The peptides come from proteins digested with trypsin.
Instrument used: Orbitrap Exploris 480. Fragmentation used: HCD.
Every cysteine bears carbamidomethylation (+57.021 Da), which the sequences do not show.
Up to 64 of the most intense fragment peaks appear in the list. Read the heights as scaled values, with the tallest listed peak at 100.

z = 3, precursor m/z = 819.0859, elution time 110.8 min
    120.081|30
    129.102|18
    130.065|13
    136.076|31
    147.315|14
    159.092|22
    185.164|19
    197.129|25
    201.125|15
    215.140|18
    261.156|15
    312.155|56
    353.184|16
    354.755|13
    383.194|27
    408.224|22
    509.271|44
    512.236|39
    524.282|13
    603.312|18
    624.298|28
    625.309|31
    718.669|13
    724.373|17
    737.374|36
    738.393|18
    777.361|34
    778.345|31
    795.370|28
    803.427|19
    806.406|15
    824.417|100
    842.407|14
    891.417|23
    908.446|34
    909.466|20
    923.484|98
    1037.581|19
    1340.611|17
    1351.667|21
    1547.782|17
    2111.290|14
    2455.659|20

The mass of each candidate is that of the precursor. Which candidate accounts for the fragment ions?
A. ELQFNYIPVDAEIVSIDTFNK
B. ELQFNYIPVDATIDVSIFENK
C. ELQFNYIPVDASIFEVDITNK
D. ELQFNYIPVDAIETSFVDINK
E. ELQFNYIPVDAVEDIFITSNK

A, which is ELQFNYIPVDAEIVSIDTFNK. Count of matched b and y ions: 11 for A, 6 for B, 5 for C, 6 for D and 5 for E.

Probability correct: 0.99
Marked peaks:
| m/z | ion |
|---|---|
| 120.081 | immonium F |
| 129.102 | y1-H2O+ |
| 136.076 | immonium Y |
| 197.129 | int PV |
| 215.140 | a2+ |
| 261.156 | y2+ |
| 312.155 | int PVD |
| 353.184 | b3-H2O+ |
| 383.194 | int PVDA |
| 408.224 | y3+ |
| 509.271 | y4+ |
| 512.236 | int PVDAE |
| 624.298 | y5+ |
| 737.374 | y6+ |
| 777.361 | b6-H2O+ |
| 778.345 | b6-NH3+ |
| 795.370 | b6+ |
| 806.406 | y7-H2O+ |
| 824.417 | y7+ |
| 891.417 | b7-NH3+ |
| 908.446 | b7+ |
| 923.484 | y8+ |
| 1351.667 | y12+ |
| 1547.782 | y14+ |